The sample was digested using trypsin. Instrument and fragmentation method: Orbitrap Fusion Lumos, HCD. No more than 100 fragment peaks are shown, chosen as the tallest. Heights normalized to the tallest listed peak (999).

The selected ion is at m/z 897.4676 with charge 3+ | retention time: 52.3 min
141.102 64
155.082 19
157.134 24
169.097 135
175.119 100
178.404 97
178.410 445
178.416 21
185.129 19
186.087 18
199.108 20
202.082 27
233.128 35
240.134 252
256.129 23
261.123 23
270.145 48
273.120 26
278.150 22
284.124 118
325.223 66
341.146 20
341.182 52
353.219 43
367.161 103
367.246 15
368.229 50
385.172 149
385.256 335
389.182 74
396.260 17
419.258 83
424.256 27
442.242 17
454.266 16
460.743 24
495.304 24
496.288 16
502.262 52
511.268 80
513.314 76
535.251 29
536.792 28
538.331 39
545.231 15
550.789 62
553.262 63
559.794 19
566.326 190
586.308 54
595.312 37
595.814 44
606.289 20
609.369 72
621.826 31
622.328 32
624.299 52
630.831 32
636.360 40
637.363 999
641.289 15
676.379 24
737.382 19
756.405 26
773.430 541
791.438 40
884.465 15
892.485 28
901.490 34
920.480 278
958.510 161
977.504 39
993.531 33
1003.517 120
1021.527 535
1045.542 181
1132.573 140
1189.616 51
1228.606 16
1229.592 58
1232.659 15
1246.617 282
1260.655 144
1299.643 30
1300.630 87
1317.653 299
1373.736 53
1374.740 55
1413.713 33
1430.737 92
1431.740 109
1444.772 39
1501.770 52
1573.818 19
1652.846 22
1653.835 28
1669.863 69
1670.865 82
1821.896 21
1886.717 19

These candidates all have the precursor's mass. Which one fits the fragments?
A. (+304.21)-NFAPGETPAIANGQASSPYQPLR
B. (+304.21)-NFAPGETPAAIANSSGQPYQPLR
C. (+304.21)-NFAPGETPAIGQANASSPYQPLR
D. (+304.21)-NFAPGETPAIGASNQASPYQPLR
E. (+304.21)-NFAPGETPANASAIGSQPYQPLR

The peptide is (+304.21)-NFAPGETPAAIANSSGQPYQPLR (B). Series b and y, matched ions: 16 for A, 24 for B, 15 for C, 17 for D and 16 for E.

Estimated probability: 99%
What each peak is: {"y1": 175.119, "y3": 385.256, "y4": 513.314, "y5": 676.379, "y6": 773.430, "y7": 901.490, "y8": 958.510, "y9": 1045.542, "y10": 1132.573, "y11": 1246.617, "y12": 1317.653, "y13": 1430.737, "y14": 1501.770, "y16": 1669.863, "b1": 419.258, "b2": 566.326, "b3": 637.363, "b5": 791.438, "b6": 920.480, "b7": 1021.527, "b9": 1189.616, "b10": 1260.655, "b11": 1373.736, "b12": 1444.772, "y3-H2O": 367.246, "y3-NH3": 368.229, "y4-H2O": 495.304, "y4-NH3": 496.288, "y6-NH3": 756.405, "y7-NH3": 884.465, "y11-H2O": 1228.606, "y11-NH3": 1229.592, "y12-H2O": 1299.643, "y12-NH3": 1300.630, "y13-NH3": 1413.713, "y16-NH3": 1652.846, "b7-H2O": 1003.517, "a2": 538.331, "a3": 609.369, "a6": 892.485, "a7": 993.531, "a10": 1232.659, "internal AP-CO": 141.102, "internal PG": 155.082, "internal AI-CO": 157.134, "internal AP": 169.097, "internal AI": 185.129, "internal AN": 186.087, "internal TP": 199.108, "internal NS": 202.082, "internal PY-CO": 233.128, "internal PAA": 240.134, "internal PY": 261.123, "internal TPA": 270.145, "internal ANS": 273.120, "internal PGE": 284.124, "internal TPAA": 341.182, "internal PAAI": 353.219, "internal PGET": 385.172, "internal QPY": 389.182, "internal PAAIA": 424.256, "internal YQPL": 502.262, "internal PGETPA": 553.262, "b11 isotope": 1374.740, "y13 isotope": 1431.740, "y16 isotope": 1670.865}